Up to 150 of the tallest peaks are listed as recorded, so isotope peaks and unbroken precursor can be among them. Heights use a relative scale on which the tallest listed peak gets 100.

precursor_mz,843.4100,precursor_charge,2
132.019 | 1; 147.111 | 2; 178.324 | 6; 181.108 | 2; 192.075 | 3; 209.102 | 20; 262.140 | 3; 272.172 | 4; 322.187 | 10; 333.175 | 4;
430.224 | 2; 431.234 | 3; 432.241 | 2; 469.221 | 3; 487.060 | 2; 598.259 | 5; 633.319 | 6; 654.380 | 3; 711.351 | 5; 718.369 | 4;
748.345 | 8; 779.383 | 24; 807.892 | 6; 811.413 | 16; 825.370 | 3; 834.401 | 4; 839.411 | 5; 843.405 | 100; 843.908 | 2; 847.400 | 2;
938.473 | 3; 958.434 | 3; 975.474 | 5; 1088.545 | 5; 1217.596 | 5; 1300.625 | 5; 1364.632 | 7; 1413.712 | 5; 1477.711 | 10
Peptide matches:
- AHLM[+15.9949]EIQVN[+0.9840]GGSVADK [99%]
Elemental formula: C70H116N20O26S; Monoisotopic mass: 1684.8090 Da; Precursor mass error: -2.1 ppm; Cleavages seen: 12 of 15; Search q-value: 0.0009; Neutral mass: 1684.805 Da; Order taken from the database: G10-V13
Explained peaks:
- 147.111: y1
- 181.108: a2
- 209.102: b2
- 262.140: y2
- 322.187: b3
- 333.175: y3
- 469.221: b4
- 598.259: b5
- 633.319: y7
- 711.351: b6
- 748.345: y8
- 807.892: y15++
- 811.413: a7
- 834.401: precursor-H2O++
- 839.411: b7
- 843.405: precursor++
- 843.908: precursor++ isotope
- 938.473: b8
- 958.434: y10-NH3
- 975.474: y10
- 1088.545: y11
- 1217.596: y12
- 1300.625: y13-CH4SO
- 1364.632: y13
- 1413.712: y14-CH4SO
- 1477.711: y14

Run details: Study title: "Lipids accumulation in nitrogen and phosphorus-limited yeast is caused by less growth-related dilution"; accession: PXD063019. Species in the dataset: Yarrowia lipolytica and Rhodotorula toruloides. Cleavage enzyme: trypsin. For these spectra the fragmentation method was HCD.